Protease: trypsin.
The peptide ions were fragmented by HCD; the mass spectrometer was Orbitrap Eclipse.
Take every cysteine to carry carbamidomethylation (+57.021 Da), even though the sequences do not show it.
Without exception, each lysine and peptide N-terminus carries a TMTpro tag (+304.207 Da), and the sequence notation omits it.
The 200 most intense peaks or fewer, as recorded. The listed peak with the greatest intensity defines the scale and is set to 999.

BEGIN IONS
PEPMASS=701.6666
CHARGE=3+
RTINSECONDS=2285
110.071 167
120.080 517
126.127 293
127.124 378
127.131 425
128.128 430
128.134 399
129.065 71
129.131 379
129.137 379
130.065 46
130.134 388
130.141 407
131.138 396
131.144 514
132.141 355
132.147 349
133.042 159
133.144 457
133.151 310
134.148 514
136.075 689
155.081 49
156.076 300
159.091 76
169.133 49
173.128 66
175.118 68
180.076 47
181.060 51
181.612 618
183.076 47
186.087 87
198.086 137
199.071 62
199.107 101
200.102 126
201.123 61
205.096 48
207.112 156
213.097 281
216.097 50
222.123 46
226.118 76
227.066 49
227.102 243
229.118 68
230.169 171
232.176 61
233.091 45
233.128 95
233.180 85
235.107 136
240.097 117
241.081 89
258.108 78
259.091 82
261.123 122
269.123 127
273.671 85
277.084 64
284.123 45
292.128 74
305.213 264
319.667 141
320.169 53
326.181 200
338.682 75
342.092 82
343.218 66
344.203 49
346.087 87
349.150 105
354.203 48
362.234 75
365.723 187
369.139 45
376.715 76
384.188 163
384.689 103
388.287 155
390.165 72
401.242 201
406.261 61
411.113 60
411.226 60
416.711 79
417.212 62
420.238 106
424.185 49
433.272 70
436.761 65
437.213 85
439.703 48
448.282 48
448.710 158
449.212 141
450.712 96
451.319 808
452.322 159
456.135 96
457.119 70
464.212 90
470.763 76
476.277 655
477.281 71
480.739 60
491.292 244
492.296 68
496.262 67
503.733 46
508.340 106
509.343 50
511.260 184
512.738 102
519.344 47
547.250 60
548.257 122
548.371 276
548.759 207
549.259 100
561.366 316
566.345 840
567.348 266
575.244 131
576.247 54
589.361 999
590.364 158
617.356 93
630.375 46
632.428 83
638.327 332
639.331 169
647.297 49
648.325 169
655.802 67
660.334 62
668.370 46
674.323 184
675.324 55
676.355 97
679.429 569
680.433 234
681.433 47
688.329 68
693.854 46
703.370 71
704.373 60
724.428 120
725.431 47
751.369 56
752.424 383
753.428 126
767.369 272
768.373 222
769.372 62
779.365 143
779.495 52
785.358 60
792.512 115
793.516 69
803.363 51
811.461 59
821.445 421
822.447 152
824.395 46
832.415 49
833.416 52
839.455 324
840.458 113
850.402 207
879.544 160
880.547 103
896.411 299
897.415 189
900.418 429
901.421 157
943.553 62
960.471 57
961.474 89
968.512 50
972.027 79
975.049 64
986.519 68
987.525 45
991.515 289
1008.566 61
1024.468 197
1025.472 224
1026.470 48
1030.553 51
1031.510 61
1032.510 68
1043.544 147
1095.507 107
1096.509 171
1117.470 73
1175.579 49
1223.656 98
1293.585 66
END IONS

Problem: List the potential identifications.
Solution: GNLYSFGCPEYGQLGH
Certainty: 0.99
Alternative assignments: n/a

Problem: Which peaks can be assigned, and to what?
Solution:
b3 589.361
immonium Y 136.075
b2 476.277
immonium F 120.080
reporter ion 131.144
reporter ion 134.148
reporter ion 133.144
reporter ion 128.128
y8 900.418
reporter ion 127.131
b5-H2O 821.445
reporter ion 130.141
reporter ion 128.134
reporter ion 131.138
reporter ion 130.134
b4 752.424
reporter ion 129.131
reporter ion 129.137
reporter ion 127.124
reporter ion 132.141
reporter ion 132.147
b5 839.455
a3 561.366
reporter ion 133.151
y1 156.076
reporter ion 126.127
y2 213.097
intact tag 305.213
y3 326.181
y5 511.260
y6 674.323
immonium H 110.071
immonium C(cam) 133.042
b3 M+1 590.364
y8 M+1 901.421
b5-H2O M+1 822.447
b7 1043.544
PEYGQ internal 575.244
b4 M+1 753.428
a4 724.428
b5 M+1 840.458
YGQ internal 349.150
y8++ 450.712
y4-NH3 437.213
b1 362.234
SFG internal 292.128
y10 1117.470
PEY internal 390.165
b2 M+1 477.281
PEYGQL internal 688.329
b6 986.519
y7-H2O 785.358
a5 811.461
y6 M+1 675.324
PEYGQ internal M+1 576.247
y7 803.363
b6-H2O 968.512
a2 448.282
a4 M+1 725.431
b6 M+1 987.525

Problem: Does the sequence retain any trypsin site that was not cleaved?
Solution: No missed sites.

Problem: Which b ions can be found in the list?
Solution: b1, b2, b3, b4, b5, b6 and b7.

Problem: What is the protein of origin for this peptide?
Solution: Protein RCC2 (RCC2, Q9P258), residues 273 to 288.

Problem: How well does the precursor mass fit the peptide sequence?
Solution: We calculate m/z 701.6690, so the error is -3.4 ppm.